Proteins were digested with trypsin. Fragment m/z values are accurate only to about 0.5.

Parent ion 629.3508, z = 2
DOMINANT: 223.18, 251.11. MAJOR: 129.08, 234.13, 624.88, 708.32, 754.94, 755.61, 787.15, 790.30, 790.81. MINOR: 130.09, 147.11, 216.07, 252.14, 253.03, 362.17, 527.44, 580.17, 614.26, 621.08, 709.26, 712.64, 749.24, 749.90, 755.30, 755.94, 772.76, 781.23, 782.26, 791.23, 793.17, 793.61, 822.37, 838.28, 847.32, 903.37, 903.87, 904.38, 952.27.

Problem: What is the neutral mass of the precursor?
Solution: 1256.687 Da, obtained as 2 × (m/z − 1.00728).

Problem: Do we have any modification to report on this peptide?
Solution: Modifications to report: none.

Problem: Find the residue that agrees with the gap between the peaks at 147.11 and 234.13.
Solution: The step is 87.02; serine (S) has residue mass 87.03 and matches it.

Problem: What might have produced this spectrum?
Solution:
1) IHGKLQEAFSK (very strong, 99%)

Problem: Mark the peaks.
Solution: 129.08 (y1-H2O), 147.11 (y1), 216.07 (y2-H2O), 223.18 (a2), 234.13 (y2), 251.11 (b2), 822.37 (y7)

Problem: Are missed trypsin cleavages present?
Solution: 1 found, after K4.

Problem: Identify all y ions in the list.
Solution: y1, y2 and y7.

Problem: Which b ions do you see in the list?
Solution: b2.

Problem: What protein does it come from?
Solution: Dedicator of cytokinesis protein 7 (DOCK7, Q96N67), residues 1817 to 1827.